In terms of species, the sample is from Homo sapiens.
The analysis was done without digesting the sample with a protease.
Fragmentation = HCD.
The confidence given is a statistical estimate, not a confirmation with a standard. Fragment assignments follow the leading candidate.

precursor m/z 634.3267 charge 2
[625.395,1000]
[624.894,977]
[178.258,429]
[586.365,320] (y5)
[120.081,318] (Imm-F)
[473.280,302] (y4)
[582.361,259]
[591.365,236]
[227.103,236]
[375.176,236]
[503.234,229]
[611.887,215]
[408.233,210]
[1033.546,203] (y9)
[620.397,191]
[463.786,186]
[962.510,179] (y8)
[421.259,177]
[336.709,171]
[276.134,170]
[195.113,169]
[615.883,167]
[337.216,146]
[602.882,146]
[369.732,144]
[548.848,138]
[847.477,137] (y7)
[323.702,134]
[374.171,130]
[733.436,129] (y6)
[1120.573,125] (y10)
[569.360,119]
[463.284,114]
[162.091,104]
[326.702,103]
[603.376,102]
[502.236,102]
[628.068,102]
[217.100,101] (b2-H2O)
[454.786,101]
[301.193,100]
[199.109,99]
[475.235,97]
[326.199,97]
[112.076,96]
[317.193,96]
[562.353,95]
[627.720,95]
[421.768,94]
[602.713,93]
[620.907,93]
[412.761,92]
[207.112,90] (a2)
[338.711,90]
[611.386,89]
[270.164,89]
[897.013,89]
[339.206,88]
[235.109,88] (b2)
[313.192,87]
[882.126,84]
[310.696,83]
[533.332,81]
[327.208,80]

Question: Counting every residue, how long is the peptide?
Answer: 11 residues long.

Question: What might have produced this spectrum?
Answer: FSADNFIGIQR
Assignment confidence: 0.99

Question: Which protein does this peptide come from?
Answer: Cyclin-Y-like protein 1 (CCNYL1, Q8N7R7), residues 343 to 353.

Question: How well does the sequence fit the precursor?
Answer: We calculate m/z 634.3251, so the error is +2.5 ppm.